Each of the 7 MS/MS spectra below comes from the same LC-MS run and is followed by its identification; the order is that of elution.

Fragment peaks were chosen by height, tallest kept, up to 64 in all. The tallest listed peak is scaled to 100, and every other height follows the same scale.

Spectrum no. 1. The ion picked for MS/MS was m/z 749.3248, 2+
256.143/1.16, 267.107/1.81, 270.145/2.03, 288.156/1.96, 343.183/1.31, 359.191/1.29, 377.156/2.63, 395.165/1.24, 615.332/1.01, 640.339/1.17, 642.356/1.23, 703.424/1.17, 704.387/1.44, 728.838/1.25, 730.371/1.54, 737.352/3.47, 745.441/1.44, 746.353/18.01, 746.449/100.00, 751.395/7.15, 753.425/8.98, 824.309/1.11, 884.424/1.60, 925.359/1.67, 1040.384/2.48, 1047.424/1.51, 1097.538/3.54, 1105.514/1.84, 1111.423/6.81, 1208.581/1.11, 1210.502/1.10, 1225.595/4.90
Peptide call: SSLVADTEM(+15.99)DEER
Certainty: strong, 90%
Not ruled out: none close
Cleavages seen: 5 of 12
Peaks accounted for:
mz,ion
270.145,b(3)-H2O
288.156,b(3)
824.309,y(6)
925.359,y(7)
1040.384,y(8)
1047.424,b(10)-H2O
1111.423,y(9)
1210.502,y(10)

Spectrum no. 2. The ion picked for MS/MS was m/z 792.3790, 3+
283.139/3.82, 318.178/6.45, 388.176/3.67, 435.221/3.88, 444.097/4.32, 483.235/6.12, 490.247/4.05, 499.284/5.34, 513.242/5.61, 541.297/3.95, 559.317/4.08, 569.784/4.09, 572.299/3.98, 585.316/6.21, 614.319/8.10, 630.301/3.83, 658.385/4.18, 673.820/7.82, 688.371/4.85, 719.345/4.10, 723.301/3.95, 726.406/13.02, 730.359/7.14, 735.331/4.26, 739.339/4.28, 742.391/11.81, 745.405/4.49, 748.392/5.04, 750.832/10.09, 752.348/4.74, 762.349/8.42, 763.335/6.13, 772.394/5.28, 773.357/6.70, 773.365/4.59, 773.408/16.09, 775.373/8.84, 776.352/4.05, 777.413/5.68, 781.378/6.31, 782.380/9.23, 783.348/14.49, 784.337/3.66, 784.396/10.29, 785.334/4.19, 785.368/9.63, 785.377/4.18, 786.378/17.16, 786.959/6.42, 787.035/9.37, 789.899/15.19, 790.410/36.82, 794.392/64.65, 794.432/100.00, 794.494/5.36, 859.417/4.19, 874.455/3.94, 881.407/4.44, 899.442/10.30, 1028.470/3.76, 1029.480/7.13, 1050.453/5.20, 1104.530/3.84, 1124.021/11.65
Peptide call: KGELADGEVEKDDDSEVQIGNK
Certainty: strong, 90%
Not ruled out: none close
Cleavages seen: 10 of 21
Peaks accounted for:
mz,ion
318.178,y(3)
499.284,b(5)
559.317,y(5)
569.784,b(11)-H2O^2+
614.319,b(6)
658.385,y(6)
782.380,b(8)-H2O
783.348,b(8)-NH3
786.378,p-H2O^3+
874.455,y(8)
881.407,y(16)^2+
899.442,b(9)
1028.470,b(10)
1029.480,b(19)^2+
1104.530,y(10)
1124.021,y(21)^2+

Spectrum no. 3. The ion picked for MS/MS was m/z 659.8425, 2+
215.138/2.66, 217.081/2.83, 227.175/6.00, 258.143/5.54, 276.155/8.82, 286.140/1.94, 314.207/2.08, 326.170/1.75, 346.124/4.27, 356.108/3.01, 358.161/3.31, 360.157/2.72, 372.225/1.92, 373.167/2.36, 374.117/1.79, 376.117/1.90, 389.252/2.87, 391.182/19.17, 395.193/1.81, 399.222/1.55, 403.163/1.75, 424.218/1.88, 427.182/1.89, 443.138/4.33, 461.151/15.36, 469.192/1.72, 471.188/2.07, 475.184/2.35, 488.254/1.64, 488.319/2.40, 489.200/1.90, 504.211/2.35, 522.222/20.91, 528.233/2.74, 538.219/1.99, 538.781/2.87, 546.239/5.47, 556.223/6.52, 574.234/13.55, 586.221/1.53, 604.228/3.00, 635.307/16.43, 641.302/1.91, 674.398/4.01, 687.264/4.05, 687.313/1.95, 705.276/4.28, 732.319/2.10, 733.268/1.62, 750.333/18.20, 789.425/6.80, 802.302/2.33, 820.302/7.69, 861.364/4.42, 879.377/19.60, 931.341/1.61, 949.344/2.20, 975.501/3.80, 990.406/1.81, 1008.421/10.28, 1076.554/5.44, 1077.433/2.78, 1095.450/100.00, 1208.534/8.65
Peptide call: EITWDWVNKK
Certainty: strong, 90%
Not ruled out: none close
Cleavages seen: 6 of 9
Peaks accounted for:
mz,ion
215.138,a(2)
326.170,b(3)-H2O
372.225,y(3)-NH3
389.252,y(3)
488.254,y(7)^2+
488.319,y(4)
538.781,y(8)^2+
674.398,y(5)
789.425,y(6)
975.501,y(7)
1076.554,y(8)

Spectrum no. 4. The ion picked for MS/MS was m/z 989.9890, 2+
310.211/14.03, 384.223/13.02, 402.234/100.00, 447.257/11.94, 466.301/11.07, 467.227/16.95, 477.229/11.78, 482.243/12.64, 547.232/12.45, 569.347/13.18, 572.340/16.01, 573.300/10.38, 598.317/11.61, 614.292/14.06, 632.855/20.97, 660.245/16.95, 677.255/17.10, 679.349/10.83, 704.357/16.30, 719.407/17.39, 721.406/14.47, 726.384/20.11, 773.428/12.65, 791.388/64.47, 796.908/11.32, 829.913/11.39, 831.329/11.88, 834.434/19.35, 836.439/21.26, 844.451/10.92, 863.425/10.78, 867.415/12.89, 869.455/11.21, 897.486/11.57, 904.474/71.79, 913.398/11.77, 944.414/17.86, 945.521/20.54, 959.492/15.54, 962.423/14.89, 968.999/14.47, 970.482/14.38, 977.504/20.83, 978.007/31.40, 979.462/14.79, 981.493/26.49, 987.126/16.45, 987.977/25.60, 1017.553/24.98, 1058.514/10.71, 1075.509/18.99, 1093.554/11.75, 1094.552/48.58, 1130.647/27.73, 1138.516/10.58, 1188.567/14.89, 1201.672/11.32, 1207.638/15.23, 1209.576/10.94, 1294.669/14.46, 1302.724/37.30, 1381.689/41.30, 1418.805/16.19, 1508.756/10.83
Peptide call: ETC(+57.02)SQATALLLSNLGGESK
Certainty: strong, 90%
Not ruled out: none close
Cleavages seen: 8 of 18
Peaks accounted for:
mz,ion
477.229,y(5)
677.255,b(6)
704.357,y(7)
791.388,y(8)
831.329,b(8)-H2O
904.474,y(9)
944.414,b(9)-H2O
962.423,b(9)
1017.553,y(10)
1075.509,b(10)
1130.647,y(11)
1201.672,y(12)
1302.724,y(13)

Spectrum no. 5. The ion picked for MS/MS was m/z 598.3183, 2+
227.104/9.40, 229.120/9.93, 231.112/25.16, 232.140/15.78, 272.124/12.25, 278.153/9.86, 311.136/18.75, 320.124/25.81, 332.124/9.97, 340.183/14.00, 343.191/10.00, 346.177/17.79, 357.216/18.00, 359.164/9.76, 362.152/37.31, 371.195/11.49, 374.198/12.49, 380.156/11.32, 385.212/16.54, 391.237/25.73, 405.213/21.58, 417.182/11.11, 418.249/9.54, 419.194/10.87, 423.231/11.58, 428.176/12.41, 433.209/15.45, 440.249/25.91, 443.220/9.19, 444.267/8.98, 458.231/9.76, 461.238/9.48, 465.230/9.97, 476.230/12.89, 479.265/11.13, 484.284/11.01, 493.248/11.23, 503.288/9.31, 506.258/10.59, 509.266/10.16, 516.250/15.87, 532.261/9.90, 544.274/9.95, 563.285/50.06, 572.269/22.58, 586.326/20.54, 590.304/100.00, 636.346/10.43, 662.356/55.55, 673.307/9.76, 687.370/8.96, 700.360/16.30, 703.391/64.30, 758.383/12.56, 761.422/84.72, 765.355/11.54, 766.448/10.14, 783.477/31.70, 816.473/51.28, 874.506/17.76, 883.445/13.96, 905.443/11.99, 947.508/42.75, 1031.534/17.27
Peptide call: FTMILPNFGR
Certainty: very strong, 99%
Not ruled out: none close
Cleavages seen: 6 of 9
Peaks accounted for:
mz,ion
231.112,b(2)-H2O
232.140,y(2)
346.177,internal-TMI
362.152,b(3)-H2O
476.230,y(4)-NH3
493.248,b(4)
590.304,y(5)
703.391,b(6)
816.473,y(7)
947.508,y(8)
1031.534,y(9)-NH3
Probable co-eluting peptide: GDFIVVGDLMK, charge 2, m/z 597.32; its peaks: y(2) 278.153, b(3) 320.124, y(3) 391.237, b(4) 433.209, y(5) 563.285, y(6) 662.356, y(7) 761.422, y(8) 874.506

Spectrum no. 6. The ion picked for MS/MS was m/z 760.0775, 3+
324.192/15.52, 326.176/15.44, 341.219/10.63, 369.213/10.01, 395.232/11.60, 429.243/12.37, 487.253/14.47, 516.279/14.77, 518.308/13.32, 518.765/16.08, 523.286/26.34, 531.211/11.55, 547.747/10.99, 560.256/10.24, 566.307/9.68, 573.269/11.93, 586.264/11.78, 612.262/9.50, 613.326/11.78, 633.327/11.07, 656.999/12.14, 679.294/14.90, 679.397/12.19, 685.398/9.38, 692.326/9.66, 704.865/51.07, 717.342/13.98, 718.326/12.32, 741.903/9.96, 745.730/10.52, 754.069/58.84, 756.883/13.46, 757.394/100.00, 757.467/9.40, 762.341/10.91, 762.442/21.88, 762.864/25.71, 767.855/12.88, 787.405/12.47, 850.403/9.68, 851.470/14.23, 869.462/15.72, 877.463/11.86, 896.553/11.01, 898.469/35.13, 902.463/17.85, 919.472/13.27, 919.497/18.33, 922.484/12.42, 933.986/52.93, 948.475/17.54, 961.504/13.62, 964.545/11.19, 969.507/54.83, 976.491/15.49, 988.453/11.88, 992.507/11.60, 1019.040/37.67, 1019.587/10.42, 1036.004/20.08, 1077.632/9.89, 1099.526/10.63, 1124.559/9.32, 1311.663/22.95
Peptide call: QLVAAGILSELFENNIHQGPK
Certainty: strong, 90%
Not ruled out: none close
Cleavages seen: 9 of 20
Peaks accounted for:
mz,ion
324.192,b(3)-NH3
341.219,b(3)
395.232,b(4)-NH3
429.243,y(4)
518.765,y(9)^2+
523.286,b(6)-NH3
566.307,y(5)
679.397,y(6)
754.069,p-H2O^3+
756.883,y(13)^2+
898.469,y(16)^2+
933.986,y(17)^2+
964.545,b(10)-H2O
969.507,y(18)^2+
1019.040,y(19)^2+
1077.632,b(11)-H2O

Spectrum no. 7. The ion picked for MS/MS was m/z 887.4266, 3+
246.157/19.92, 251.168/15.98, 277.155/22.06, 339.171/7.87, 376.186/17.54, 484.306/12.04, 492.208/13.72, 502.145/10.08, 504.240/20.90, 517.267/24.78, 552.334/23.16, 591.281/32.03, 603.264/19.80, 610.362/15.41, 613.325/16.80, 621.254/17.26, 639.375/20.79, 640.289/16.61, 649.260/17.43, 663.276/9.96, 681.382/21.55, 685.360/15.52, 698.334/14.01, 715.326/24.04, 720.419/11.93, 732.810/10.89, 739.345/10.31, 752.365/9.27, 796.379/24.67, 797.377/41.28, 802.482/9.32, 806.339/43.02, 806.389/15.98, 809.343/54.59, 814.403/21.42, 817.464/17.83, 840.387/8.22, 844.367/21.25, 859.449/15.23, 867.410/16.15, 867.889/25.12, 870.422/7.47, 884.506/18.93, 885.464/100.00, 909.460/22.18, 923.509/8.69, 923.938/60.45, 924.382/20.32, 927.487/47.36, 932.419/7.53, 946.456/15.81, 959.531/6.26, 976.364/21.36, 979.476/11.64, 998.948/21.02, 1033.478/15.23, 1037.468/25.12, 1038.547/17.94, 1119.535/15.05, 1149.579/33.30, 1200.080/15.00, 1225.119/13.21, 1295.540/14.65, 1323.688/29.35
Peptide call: ENEASLAVLPDLLEELDSMSEEAR
Certainty: strong, 90%
Not ruled out: none close
Cleavages seen: 10 of 23
Peaks accounted for:
mz,ion
246.157,y(2)
504.240,y(4)
591.281,y(5)
715.326,b(7)
752.365,y(13)-H2O^2+
796.379,b(8)-H2O
797.377,b(8)-NH3
809.343,y(7)
814.403,b(8)
867.410,y(15)^2+
909.460,b(9)-H2O
923.938,y(16)^2+
924.382,y(8)
927.487,b(9)
1037.468,y(9)
1200.080,y(22)-H2O^2+
1295.540,y(11)

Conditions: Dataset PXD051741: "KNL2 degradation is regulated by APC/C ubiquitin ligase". The specimen is from Arabidopsis thaliana. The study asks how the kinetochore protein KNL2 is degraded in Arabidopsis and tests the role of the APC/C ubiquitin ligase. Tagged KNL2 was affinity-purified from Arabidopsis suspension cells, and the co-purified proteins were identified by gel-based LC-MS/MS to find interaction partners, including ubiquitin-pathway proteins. GS-tagged KNL2 was affinity-purified on IgG magnetic beads from PSB-D cell extracts, separated by SDS-PAGE, and the gel lanes were sliced and digested in-gel with trypsin. Peptides were run on a C18 nanoLC coupled to a maXis plus UHR-QTOF with DDA and CID. Experimental condition: extract: IgG bead affinity purification, in-gel tryptic digest. Cleaved with trypsin. The experiment used maXis as its mass spectrometer.